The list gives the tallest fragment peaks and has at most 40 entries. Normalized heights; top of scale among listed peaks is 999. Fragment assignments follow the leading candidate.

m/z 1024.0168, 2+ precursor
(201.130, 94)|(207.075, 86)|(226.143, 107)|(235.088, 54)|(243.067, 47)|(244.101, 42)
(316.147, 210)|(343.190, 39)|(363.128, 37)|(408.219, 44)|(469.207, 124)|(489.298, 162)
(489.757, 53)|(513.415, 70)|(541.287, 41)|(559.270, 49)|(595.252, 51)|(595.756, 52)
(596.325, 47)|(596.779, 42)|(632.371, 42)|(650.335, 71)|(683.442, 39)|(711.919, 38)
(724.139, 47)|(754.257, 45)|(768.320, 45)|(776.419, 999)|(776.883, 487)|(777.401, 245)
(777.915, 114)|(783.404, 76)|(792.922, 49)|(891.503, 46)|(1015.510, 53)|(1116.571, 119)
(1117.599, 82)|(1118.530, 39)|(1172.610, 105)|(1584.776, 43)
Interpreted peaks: 408.219 is y3, 650.335 is y5, 891.503 is y7, 1584.776 is y13, 792.922 is y13++, 201.130 is b2, 316.147 is b3, 1015.510 is p-NH3++
Rank 1: SLDFPQNEPQIKNQFNK
Certainty: fairly confident
PTMs: none | Theoretical neutral mass: 2046.0171 Da | Mass error: +1.0 ppm | Share of listed intensity explained: 14% | Backbone bonds with an ion: 6 of 16 | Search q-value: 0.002 | From protein: Serum response factor-binding protein 1 (SRFBP1, Q8NEF9) | Residues: 367-383 | Protein's organism: Homo sapiens | Neutral mass: 2046.019 Da

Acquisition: The analysed material came from Homo sapiens. Sample conditions: strain: HEK293A; material: cells; genotype: co-transfected NTD-RRP1B and CTD-PP1g split TurboID; treatment: biotin labeling; time: 4 h biotin labeling; extract: streptavidin affinity purification, on-bead digestion. Protein cleavage by trypsin. Instrument and fragmentation method: LTQ Orbitrap, HCD.